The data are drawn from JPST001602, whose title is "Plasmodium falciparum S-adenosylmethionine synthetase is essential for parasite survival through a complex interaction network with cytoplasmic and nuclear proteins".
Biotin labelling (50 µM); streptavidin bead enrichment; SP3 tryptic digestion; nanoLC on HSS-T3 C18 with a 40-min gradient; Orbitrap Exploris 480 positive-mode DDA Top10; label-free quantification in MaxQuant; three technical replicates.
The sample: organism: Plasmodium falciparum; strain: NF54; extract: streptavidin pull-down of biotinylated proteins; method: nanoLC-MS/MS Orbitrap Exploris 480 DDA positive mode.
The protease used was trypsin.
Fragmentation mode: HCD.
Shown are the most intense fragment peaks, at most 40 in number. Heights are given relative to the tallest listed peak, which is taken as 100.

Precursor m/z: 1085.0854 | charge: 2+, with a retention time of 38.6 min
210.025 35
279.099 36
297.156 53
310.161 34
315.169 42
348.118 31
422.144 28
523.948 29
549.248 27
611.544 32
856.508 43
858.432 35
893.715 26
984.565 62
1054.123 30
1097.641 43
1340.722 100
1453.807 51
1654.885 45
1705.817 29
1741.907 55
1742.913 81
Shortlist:
  INSLSSNINEIQEK(bio)IIK [0.85]
  INSLSSNINEIQEKIIK(bio) [0.05]
Localization is not certain.
PTMs: biotinylation on K14; Theoretical neutral mass: 2168.1511 Da; Precursor error: +2.4 ppm; Explained intensity: 61%; Neutral mass: 2168.156 Da
Peaks accounted for for the first candidate:
mz,ion
856.508,y(5)
984.565,y(6)
1097.641,y(7)
1340.722,y(9)
1453.807,y(10)
1654.885,y(12)
1741.907,y(13)
315.169,b(3)
297.156,b(3)-H2O
1742.913,y(13) iso1